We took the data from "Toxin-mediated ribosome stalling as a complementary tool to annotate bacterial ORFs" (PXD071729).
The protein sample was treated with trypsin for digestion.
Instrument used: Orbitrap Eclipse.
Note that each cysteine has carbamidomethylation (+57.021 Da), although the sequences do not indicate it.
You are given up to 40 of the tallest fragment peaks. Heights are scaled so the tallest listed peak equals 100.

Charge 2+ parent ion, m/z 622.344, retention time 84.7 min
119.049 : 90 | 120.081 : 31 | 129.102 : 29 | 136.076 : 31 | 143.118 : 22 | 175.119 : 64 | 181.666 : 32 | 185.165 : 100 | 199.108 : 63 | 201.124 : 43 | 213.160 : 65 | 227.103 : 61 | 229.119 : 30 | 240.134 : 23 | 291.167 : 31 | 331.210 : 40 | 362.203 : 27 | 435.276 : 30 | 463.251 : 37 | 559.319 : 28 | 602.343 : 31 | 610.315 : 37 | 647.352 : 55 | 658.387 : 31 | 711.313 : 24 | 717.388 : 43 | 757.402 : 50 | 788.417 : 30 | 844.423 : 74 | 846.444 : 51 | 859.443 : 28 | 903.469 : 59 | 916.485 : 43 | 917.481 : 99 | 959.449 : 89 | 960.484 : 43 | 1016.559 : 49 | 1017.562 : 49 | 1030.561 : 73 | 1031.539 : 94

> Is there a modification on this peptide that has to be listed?
Modifications to report: none.

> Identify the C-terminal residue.
Arginine, written R.

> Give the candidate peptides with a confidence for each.
VLATAADWGALR
Match probability: 0.99

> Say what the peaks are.
175.12: y1; 602.34: y5; 788.42: y7; 859.44: y8; 960.48: y9; 1031.54: y10; 213.16: b2; 185.17: a2
Looks chimeric with: GDIDSFFTASGK (2+), giving 291.17: y3; 362.20: y4; 463.25: y5; 844.42: y8; 959.45: y9